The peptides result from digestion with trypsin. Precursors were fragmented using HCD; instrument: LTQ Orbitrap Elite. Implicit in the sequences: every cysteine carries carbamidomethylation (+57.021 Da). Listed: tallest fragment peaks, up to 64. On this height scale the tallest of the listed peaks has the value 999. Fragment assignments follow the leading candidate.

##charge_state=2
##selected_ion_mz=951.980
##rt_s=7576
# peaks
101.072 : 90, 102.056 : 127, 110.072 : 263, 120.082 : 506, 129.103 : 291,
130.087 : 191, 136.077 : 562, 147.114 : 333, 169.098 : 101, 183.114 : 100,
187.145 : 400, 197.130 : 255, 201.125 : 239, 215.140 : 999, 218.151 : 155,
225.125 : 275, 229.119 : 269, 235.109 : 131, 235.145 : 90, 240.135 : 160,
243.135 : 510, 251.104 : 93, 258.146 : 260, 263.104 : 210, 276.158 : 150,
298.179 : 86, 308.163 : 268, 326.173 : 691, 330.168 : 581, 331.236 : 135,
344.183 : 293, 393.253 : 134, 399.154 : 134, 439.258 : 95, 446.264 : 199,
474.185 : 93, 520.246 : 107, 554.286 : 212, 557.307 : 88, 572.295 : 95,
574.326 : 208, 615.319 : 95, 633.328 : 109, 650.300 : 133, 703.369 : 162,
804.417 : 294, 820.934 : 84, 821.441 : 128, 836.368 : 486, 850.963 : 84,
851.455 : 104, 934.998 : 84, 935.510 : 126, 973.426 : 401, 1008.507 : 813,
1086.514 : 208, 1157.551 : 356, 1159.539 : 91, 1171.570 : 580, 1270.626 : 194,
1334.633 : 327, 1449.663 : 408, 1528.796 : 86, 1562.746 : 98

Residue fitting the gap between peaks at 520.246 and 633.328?
The step is 113.082; leucine or isoleucine (L/I) has residue mass 113.084 and matches it.

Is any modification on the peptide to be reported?
No, there is none to report.

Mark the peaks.
147.114 is y1; 276.158 is y2; 650.300 is y6; 836.368 is y8; 973.426 is y9; 1086.514 is y10; 1157.551 is y11; 1270.626 is y12; 820.934 is y16^2+; 263.104 is b2; 520.246 is b5; 633.328 is b6; 129.103 is y1-H2O; 130.087 is y1-NH3; 258.146 is y2-H2O; 615.319 is b6-H2O; 235.109 is a2; 102.056 is imm(E); 110.072 is imm(H); 120.082 is imm(F); 821.441 is y16^2+ iso1

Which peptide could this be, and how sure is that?
FDLGSLLALHGEGSTEEK
Estimated probability: 99%

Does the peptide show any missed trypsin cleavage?
No missed sites.

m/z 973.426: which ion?
Ion: y9. m/z: 973.426. Corresponds to the last 9 residues (HGEGSTEEK), charge 1+.

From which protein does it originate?
Small ribosomal subunit protein eS1 (RPS1, P40910), residues 223 to 240.